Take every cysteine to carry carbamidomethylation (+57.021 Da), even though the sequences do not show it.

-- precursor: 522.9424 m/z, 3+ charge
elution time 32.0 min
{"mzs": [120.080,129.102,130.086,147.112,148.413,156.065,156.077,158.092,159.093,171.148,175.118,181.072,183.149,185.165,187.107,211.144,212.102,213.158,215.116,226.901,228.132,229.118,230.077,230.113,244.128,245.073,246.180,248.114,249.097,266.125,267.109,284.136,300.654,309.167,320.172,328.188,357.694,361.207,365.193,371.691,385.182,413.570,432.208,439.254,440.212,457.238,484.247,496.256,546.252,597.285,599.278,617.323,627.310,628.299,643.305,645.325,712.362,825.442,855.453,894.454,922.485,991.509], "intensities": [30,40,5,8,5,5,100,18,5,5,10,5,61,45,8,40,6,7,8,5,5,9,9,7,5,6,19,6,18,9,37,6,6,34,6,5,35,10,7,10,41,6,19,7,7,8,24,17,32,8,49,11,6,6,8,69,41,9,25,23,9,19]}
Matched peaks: 156.077 -> y_1 | 159.093 -> b_3 2+ | 183.149 -> int. PL-CO | 211.144 -> int. PL | 212.102 -> int. TQ-H2O | 229.118 -> int. ID | 230.077 -> int. DN | 230.113 -> int. TQ | 244.128 -> int. KD | 266.125 -> y_2-H2O | 267.109 -> y_2-NH3 | 284.136 -> y_2 | 328.188 -> int. IDV | 371.691 -> b_7 2+ | 385.182 -> y_3 | 432.208 -> b_4 | 439.254 -> int. PLID | 457.238 -> int. KDNV | 484.247 -> y_4 | 546.252 -> b_5 | 599.278 -> y_5 | 617.323 -> a_6 | 627.310 -> b_6-H2O | 628.299 -> b_6-NH3 | 645.325 -> b_6 | 712.362 -> y_6 | 825.442 -> y_7 | 855.453 -> b_8 | 922.485 -> y_8
Proposed peptide: STKDNVPLIDVTQH (0.99)
Modified residues: none
Monoisotopic mass: 1565.8049 Da
Precursor mass error: +0.3 ppm
Protein's organism: Arabidopsis thaliana
Observed mass: 1565.805 Da
Residues whose order the peaks leave open: S1-K3

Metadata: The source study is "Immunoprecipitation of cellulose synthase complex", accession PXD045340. The sample originates from Arabidopsis thaliana. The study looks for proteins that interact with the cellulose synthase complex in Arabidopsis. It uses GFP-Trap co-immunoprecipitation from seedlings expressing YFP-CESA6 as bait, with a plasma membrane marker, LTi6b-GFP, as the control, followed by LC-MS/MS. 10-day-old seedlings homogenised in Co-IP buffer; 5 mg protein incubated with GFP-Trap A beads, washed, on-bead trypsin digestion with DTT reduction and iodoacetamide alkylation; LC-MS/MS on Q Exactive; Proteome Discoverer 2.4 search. The sample: material: seedlings; genotype: expressing LTi6b-GFP; treatment: control bait LTi6b-GFP; time: 10 days old; extract: GFP-Trap immunoprecipitation, on-bead trypsin digest. Proteins were proteolysed with trypsin. How were the spectra acquired? On Q Exactive, using HCD.